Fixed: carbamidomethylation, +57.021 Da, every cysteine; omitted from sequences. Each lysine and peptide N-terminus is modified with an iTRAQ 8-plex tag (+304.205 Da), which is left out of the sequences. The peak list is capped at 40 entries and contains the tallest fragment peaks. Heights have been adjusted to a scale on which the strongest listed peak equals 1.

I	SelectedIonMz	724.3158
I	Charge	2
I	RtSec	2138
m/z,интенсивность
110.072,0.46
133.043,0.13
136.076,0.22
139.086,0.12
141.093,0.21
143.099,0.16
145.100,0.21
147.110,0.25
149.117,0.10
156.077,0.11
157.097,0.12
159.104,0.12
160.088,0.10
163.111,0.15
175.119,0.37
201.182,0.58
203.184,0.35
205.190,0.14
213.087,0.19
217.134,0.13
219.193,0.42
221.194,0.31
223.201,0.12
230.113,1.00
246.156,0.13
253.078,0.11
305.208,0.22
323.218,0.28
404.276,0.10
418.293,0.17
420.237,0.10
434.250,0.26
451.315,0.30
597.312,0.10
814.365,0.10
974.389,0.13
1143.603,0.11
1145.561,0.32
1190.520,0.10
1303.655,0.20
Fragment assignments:
mz,ion
230.113,y2
434.250,b1
597.312,b2
814.365,b4
974.389,b5
213.087,y2-NH3
133.043,imm. C(cam)
136.076,imm. Y
305.208,tag ion
Top candidate: EYGCCPFPN
Chance of being right: 99%
Other possibilities: none in contention
Modified residues: only the fixed ones | Molecular formula: C56[13C]7H90N15[15N]O19S2 | Protein match: Putative granulins-like isoform X3 (C7M84_005208, A0A3R7P5Q2) | Cleavage: one end was not made by the enzyme | Order not fixed by the main ion series: G3-C4, P6-F7, P8-N9

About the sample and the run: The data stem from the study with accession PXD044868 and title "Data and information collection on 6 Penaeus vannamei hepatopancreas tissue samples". Sample: Penaeus vannamei. Recorded for this sample: material: hepatopancreas; treatment: white spot syndrome virus infection; time: 12 h post infection. The sample was digested using trypsin. Run on Q Exactive HF.